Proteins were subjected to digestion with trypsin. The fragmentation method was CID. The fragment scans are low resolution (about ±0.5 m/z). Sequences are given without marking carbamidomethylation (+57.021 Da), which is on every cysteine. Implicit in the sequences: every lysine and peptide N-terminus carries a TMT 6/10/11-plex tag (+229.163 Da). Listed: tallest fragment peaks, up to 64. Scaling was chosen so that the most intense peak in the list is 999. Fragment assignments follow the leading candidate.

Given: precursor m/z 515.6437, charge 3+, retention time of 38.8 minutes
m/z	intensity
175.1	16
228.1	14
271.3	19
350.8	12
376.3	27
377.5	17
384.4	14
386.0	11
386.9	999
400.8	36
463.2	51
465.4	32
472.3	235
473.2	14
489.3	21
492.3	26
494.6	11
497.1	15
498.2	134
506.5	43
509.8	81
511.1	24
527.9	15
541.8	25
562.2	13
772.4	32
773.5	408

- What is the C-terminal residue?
  Lysine, written K.

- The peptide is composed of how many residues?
  The peptide has 10 residues.

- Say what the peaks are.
  y1 +K = 376.3 | y2 +S = 463.2 | y5 +PNV = 773.5 | b5 = 772.4 | b5++ = 386.9 | b7++ +PN = 492.3 | b8++ +V = 541.8 | parent-H2O+++ = 509.8

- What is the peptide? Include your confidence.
  RLASDPNVSK (prob. 99%)

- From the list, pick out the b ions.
  b5, b7 and b8.

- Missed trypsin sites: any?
  Uncut after R1; total 1.

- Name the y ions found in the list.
  y1, y2 and y5.